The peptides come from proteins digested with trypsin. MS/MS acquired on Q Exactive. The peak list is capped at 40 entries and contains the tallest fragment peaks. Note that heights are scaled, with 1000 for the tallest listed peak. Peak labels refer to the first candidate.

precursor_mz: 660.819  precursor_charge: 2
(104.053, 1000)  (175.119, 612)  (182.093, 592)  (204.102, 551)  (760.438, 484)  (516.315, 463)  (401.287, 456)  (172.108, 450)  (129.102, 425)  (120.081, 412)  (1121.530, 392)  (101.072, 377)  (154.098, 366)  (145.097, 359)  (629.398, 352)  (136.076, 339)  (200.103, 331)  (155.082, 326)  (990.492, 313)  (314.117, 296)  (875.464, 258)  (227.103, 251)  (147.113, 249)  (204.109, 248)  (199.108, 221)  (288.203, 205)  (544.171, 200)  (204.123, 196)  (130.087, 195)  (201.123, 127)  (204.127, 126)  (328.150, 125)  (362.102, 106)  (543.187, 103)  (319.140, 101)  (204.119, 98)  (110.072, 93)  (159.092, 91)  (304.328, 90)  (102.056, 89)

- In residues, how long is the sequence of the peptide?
  Peptide length = 11 residues.

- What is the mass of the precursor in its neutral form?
  1319.623 Da [(m/z − 1.00728) × 2].

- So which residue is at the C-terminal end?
  Arginine [R].

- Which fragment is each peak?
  [(175.119, "y1+"), (288.203, "y2+"), (401.287, "y3+"), (516.315, "y4+"), (629.398, "y5+"), (760.438, "y6+"), (875.464, "y7+"), (990.492, "y8+"), (1121.530, "y9+"), (200.103, "b2+"), (182.093, "b2-H2O+"), (314.117, "b3-NH3+"), (543.187, "b5-H2O+"), (544.171, "b5-NH3+"), (101.072, "a1+"), (172.108, "a2+"), (362.102, "MDD internal"), (104.053, "imm M")]

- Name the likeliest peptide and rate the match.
  QAMDDMLDILR - 99%

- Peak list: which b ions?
  b2.

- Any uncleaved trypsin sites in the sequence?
  None.

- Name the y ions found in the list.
  y1, y2, y3, y4, y5, y6, y7, y8 and y9.

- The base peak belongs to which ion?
  m/z 104.053 = imm M; the immonium ion of methionine.